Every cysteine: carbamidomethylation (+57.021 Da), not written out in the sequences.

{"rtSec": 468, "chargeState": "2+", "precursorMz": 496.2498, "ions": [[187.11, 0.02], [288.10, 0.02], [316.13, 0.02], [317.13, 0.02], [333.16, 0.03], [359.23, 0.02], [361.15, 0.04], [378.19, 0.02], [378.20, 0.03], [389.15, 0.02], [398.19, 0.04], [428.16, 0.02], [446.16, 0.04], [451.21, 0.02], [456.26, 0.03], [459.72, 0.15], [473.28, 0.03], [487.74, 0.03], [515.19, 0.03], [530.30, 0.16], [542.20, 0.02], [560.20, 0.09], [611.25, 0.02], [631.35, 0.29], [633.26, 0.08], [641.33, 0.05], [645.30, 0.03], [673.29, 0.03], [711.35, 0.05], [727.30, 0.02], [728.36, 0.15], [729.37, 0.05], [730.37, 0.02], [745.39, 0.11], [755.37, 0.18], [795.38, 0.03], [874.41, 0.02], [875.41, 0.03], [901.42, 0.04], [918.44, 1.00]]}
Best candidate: VM[Oxidation]NNSAALR
Assignment confidence: 0.90
Modifications: oxidation on M2
Precursor error: -6.7 ppm
Bond coverage: 3 of 8
Source protein: Zona pellucida sperm-binding protein 2 (ZP2, Q05996)
Protein positions: 120-128
Species: Homo sapiens
Measured neutral mass: 990.485 Da
Residues whose order the peaks leave open: V1-M2, N4-A6, A7-R9
Fragment assignments:
| m/z | ion |
|---|---|
| 359.23 | y3 |
| 631.35 | y6 |
| 745.39 | y7 |
| 361.15 | b3 |
| 633.26 | b6 |
| 728.36 | y7-NH3 |
| 874.41 | y8-H2O |
| 875.41 | y8-NH3 |
| 333.16 | a3 |
| 487.74 | precursor-NH3^2 |

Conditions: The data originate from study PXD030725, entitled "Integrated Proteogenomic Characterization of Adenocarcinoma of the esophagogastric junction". The sample comes from Homo sapiens. Experimental condition: material: esophagogastric junction tissue. Digest: trypsin. The instrument was autoflex.